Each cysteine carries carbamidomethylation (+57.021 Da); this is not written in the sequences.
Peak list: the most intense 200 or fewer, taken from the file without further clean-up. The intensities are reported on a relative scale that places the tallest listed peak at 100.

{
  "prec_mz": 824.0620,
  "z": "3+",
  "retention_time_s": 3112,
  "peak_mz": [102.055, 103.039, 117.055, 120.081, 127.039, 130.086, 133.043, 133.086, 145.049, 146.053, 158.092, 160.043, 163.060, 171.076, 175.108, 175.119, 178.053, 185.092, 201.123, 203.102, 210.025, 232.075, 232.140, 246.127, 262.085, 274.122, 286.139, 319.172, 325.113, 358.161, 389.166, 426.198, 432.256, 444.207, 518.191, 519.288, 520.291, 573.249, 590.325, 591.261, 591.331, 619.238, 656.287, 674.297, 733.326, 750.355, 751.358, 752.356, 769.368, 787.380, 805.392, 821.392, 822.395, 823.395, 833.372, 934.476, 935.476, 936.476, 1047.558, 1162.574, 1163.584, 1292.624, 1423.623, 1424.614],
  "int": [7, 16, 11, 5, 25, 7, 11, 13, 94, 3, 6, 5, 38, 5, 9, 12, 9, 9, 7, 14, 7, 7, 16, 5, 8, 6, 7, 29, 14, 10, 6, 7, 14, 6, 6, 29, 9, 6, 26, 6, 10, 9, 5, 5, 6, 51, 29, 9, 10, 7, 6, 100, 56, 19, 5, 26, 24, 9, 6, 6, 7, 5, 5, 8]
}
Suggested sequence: TTTSAETLTCLEDLIACASISGR, probability 0.99
Mods: only the fixed ones; Molecular formula: C100H172N28O40S2; Monoisotopic mass: 2469.1727 Da; Precursor mass error: -3.5 ppm; Explained intensity: 67%; Organism: Macrostomum lignano
Identified fragments:
y8+	821.392
y8+ isotope	822.395
y7+	750.355
y7+ isotope	751.358
y3+	319.172
y5+	519.288
y9+	934.476
y6+	590.325
y9+ isotope	935.476
y8+ 2nd isotope	823.395
y2+	232.140
y4+	432.256
b2+	203.102
y1+	175.119
imm(C(cam))	133.043
internal-LED	358.161
y6+ isotope	591.331
b2-H2O+	185.092
a2+	175.108
y7+ 2nd isotope	752.356
y9+ 2nd isotope	936.476
y5+ isotope	520.291
internal-TC	262.085
b8-H2O+	787.380
b3-H2O+	286.139
internal-SI	201.123
internal-AC	232.075
imm(E)	102.055
internal-CL	274.122
internal-CLED	518.191
y7-NH3+	733.326
b8+	805.392
b6+	591.261
y10+	1047.558
b6-H2O+	573.249
internal-TSAE	389.166
y1-NH3+	158.092
b5-H2O+	444.207
internal-CL-CO	246.127
b7-H2O+	674.297
b13+	1423.623

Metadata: This one is from Macrostomum lignano. The sample: strain: DV1; material: adhesive footprints. The sample was digested using trypsin. The instrument in this experiment was Q Exactive; ions were fragmented by HCD.